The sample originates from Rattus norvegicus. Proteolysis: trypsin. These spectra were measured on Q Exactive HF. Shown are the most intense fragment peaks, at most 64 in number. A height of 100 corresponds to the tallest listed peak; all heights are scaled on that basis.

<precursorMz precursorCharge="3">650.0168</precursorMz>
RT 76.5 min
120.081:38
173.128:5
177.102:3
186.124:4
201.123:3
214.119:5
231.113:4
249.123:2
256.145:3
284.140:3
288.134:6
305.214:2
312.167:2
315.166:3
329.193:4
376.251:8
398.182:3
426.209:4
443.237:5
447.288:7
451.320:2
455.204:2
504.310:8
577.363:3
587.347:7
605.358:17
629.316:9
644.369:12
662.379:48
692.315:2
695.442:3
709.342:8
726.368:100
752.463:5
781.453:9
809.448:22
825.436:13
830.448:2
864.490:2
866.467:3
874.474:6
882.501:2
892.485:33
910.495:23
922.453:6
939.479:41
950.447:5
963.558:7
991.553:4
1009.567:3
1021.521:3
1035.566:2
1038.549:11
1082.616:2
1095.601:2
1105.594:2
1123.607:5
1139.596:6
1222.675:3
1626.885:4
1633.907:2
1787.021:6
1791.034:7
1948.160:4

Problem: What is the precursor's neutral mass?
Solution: It comes to 1947.029 Da, via (m/z − 1.00728) × 3.

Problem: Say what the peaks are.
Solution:
- 329.193: y3
- 443.237: y4
- 629.316: y5
- 726.368: y6
- 825.436: y7
- 939.479: y8
- 1038.549: y9
- 1139.596: y10
- 376.251: b1
- 447.288: b2
- 504.310: b3
- 605.358: b4
- 662.379: b5
- 809.448: b6
- 910.495: b7
- 1009.567: b8
- 1123.607: b9
- 1222.675: b10
- 312.167: y3-NH3
- 426.209: y4-NH3
- 709.342: y6-NH3
- 922.453: y8-NH3
- 1021.521: y9-NH3
- 587.347: b4-H2O
- 644.369: b5-H2O
- 892.485: b7-H2O
- 991.553: b8-H2O
- 1105.594: b9-H2O
- 577.363: a4
- 781.453: a6
- 882.501: a7
- 173.128: int TV-CO
- 186.124: int VN-CO
- 201.123: int TV
- 214.119: int VN
- 231.113: int FT-H2O
- 249.123: int FT
- 256.145: int PW-CO
- 284.140: int PW
- 315.166: int TVN
- 398.182: int PWN
- 455.204: int PWNG
- 120.081: F immonium
- 305.214: tag ion

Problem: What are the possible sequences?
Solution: (tmtpro)-AAGTGFTVNVPWNGPR, probability 99%

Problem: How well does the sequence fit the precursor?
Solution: The error is -0.1 ppm, given a calculated m/z of 650.0169.